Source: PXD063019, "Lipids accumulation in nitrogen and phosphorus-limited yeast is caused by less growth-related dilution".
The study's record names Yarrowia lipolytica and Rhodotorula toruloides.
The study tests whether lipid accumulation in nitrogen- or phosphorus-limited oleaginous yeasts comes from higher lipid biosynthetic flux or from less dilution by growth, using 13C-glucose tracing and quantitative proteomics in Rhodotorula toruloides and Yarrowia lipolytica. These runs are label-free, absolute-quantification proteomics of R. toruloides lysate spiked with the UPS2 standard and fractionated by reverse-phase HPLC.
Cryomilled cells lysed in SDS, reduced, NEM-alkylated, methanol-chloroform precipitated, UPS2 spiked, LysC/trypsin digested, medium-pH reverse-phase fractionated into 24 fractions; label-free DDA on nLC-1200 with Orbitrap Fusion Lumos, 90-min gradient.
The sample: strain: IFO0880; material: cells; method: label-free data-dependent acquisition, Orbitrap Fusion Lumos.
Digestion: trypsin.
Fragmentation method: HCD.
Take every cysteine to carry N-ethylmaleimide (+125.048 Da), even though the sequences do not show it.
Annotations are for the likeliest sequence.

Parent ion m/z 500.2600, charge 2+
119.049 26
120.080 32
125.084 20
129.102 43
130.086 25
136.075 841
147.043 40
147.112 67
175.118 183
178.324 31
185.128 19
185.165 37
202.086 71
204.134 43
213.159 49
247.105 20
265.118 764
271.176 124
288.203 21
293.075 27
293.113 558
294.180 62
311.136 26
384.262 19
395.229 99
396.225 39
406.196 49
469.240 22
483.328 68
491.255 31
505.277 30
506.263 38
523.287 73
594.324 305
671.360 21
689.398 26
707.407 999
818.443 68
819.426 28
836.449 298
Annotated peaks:
707.407  y6
136.075  Imm-Y
265.118  a2
293.113  b2
594.324  y5
836.449  y7
395.229  y3
523.287  y4
818.443  y7-H2O
147.112  y1
294.180  y2
406.196  b3
129.102  y1-H2O
506.263  y4-NH3
120.080  Imm-F
491.255  parent-H2O++
505.277  y4-H2O
819.426  y7-NH3
689.398  y6-H2O
130.086  y1-NH3
185.128  internal LA
Possible sequences: {"YELAQTFK": 0.99}
Modified residues: none
Formula: C47H70N10O14
Calculated monoisotopic mass: 998.5073 Da